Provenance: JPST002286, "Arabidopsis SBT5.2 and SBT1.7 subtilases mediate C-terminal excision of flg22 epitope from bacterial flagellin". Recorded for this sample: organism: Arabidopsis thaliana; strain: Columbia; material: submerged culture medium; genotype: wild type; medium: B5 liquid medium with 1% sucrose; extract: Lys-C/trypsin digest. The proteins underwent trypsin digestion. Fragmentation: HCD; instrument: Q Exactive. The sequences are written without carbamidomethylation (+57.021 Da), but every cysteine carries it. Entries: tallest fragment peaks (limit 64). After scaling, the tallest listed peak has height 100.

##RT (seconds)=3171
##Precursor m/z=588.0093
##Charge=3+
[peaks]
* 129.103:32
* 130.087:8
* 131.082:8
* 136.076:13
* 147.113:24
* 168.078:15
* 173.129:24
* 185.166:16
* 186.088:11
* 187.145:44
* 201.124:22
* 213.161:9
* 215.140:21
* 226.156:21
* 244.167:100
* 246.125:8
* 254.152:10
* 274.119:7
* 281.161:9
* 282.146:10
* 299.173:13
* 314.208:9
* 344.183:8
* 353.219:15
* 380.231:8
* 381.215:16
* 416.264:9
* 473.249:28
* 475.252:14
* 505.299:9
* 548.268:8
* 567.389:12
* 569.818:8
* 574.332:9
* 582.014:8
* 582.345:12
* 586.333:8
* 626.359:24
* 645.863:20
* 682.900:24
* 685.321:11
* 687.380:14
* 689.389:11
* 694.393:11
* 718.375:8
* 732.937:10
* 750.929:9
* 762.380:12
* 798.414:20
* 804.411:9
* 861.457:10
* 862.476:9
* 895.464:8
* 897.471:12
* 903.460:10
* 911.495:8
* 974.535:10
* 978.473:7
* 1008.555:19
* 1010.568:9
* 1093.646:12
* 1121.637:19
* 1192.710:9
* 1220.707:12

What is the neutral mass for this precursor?
1761.006 Da, found by subtracting 1.00728 from the m/z and multiplying the difference by 3.

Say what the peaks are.
147.113 y1 | 244.167 y2 | 567.389 y5 | 505.299 y9²⁺ | 569.818 y10²⁺ | 626.359 y11²⁺ | 682.900 y12²⁺ | 186.088 b2 | 299.173 b3 | 129.103 y1-H2O | 130.087 y1-NH3 | 226.156 y2-H2O | 168.078 b2-H2O | 281.161 b3-H2O | 282.146 b3-NH3 | 380.231 b4-H2O | 381.215 b4-NH3 | 645.863 b12-H2O²⁺ | 694.393 b13-H2O²⁺ | 750.929 b14-H2O²⁺ | 582.014 parent-H2O³⁺ | 582.345 parent-NH3³⁺

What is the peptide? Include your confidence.
QGIVLLENRGDLPLPK (prob. 0.90)

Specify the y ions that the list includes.
y1, y2, y5, y9, y10, y11 and y12.

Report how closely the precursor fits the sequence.
By calculation the m/z is 588.0122, which means an error of -5.0 ppm.

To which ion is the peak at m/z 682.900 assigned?
Peak m/z 682.900 -> y12²⁺: the last 12 residues (LLENRGDLPLPK), charge 2+.